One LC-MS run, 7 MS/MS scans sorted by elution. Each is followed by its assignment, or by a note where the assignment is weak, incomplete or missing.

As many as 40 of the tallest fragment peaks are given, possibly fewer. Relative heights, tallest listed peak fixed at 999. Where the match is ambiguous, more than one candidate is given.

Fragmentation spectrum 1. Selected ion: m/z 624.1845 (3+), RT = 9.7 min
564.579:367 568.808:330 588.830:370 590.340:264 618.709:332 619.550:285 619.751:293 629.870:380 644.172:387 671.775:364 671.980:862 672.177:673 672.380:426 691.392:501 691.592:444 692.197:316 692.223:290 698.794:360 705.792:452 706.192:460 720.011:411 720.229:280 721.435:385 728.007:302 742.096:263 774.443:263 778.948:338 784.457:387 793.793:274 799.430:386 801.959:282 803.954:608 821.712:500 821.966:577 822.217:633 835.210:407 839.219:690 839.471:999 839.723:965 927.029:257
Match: no confident match

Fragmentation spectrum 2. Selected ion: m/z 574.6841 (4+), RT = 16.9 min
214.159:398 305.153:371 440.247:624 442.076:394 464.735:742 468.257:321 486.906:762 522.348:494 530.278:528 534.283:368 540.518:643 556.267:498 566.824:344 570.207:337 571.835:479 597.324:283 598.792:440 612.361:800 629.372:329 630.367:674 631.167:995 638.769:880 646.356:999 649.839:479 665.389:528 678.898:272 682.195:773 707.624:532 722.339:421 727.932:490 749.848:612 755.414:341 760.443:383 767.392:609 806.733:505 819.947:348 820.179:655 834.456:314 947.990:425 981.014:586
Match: no confident match

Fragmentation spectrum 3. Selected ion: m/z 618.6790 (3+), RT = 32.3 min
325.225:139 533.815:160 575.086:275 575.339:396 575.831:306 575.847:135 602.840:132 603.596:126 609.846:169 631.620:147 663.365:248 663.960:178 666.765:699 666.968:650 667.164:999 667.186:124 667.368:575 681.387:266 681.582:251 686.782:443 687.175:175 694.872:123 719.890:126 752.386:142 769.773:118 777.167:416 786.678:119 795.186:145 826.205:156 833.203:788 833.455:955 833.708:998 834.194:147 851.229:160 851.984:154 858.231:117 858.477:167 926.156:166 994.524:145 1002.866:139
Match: none found

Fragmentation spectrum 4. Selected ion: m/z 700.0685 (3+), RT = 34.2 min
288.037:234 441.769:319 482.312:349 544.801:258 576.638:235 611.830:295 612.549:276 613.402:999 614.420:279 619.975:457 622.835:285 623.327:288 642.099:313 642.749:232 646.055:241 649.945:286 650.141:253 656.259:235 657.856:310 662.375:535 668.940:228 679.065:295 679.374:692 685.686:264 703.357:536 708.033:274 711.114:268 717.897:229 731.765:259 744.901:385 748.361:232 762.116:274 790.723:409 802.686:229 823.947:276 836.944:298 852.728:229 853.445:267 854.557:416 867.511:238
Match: MGLAM(ox)KLQNLQLQPGKAKL
Conf.: 35%
Competing matches: M(ox)GLAMKLQNLQLQPGKAKL, probability 25%
The doubt is over which residue is modified.
Fragment matches (top candidate):
288.037 234 ?
441.769 319 ?
482.312 349 ?
544.801 258 ?
576.638 235 ?
611.830 295 ?
612.549 276 ?
613.402 999 y(6)
614.420 279 ?
619.975 457 ?
622.835 285 b(11)^2+
623.327 288 ?
642.099 313 ?
642.749 232 ?
646.055 241 ?
649.945 286 ?
650.141 253 ?
656.259 235 ?
657.856 310 ?
662.375 535 ?
668.940 228 ?
679.065 295 ?
679.374 692 b(12)^2+
685.686 264 ?
703.357 536 ?
708.033 274 ?
711.114 268 ?
717.897 229 ?
731.765 259 ?
744.901 385 ?
748.361 232 ?
762.116 274 ?
790.723 409 ?
802.686 229 ?
823.947 276 ?
836.944 298 ?
852.728 229 ?
853.445 267 ?
854.557 416 y(8)
867.511 238 ?

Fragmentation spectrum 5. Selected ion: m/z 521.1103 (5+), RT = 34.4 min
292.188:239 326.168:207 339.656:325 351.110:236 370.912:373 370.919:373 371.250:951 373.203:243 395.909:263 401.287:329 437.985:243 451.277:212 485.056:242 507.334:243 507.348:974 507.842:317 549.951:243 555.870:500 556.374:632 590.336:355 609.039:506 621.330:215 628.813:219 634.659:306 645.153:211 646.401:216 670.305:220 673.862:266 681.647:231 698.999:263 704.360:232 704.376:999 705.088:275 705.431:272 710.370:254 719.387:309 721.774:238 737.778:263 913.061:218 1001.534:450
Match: unassigned

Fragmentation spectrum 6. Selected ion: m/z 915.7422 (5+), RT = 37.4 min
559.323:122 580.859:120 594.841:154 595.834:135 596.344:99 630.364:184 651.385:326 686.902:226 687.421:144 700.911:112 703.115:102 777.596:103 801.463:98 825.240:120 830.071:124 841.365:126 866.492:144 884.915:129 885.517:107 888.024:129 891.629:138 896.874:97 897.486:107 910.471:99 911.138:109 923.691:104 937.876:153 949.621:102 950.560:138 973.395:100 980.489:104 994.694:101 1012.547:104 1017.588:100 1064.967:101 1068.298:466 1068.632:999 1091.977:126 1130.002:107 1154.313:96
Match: no confident match

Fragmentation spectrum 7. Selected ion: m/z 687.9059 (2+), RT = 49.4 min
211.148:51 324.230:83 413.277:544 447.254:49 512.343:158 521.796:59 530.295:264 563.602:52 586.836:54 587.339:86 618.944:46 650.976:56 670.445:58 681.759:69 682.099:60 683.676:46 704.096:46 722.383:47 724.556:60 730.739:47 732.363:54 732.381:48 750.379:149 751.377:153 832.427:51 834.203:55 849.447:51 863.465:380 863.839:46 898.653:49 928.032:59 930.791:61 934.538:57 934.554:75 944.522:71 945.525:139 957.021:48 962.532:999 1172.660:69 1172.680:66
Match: SSNKFSVLVPLLA
Conf.: 90%
Competing matches: none
Fragment matches:
211.148 51 ?
324.230 83 PLL internal
413.277 544 y(4)
447.254 49 ?
512.343 158 y(5)
521.796 59 ?
530.295 264 b(10)^2+
563.602 52 ?
586.836 54 b(11)^2+
587.339 86 ?
618.944 46 ?
650.976 56 ?
670.445 58 ?
681.759 69 ?
682.099 60 ?
683.676 46 ?
704.096 46 ?
722.383 47 a(7)
724.556 60 ?
730.739 47 ?
732.363 54 b(7)-H2O
732.381 48 ?
750.379 149 b(7)
751.377 153 ?
832.427 51 ?
834.203 55 ?
849.447 51 ?
863.465 380 b(8)
863.839 46 ?
898.653 49 ?
928.032 59 ?
930.791 61 ?
934.538 57 a(9)
934.554 75 ?
944.522 71 b(9)-H2O
945.525 139 ?
957.021 48 ?
962.532 999 b(9)
1172.660 69 b(11)
1172.680 66 ?

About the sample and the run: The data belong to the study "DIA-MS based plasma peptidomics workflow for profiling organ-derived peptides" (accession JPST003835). The sample was taken from Mus musculus. Sample conditions: material: liver; extract: endogenous peptide extract. Keep in mind that nobody digested this sample with a protease before measuring it. Acquired on timsTOF HT.